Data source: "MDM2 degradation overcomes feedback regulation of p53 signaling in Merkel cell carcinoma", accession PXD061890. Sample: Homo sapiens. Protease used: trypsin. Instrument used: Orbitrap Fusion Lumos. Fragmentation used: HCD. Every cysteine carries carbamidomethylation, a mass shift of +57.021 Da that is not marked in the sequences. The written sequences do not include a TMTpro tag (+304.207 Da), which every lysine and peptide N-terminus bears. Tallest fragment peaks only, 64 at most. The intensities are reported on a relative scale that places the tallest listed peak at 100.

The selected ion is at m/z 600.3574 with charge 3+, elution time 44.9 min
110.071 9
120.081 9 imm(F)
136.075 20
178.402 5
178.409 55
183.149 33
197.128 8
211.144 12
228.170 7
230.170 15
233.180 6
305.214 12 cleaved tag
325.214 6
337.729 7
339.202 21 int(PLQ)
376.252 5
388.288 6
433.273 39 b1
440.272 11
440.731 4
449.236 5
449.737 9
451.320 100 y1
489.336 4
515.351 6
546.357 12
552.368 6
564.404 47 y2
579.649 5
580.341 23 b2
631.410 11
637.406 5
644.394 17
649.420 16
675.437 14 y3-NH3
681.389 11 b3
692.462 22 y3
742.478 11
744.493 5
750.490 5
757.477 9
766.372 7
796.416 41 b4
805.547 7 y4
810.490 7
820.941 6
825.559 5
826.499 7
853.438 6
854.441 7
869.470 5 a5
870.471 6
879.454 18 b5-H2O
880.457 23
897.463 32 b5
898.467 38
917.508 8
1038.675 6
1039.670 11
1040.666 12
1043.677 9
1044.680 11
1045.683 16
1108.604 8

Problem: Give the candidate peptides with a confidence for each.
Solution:
- QFTDTPLQIK	99%

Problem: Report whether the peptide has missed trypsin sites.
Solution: No, none.

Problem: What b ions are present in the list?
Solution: b1, b2, b3, b4 and b5.

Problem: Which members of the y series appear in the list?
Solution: y1, y2, y3 and y4.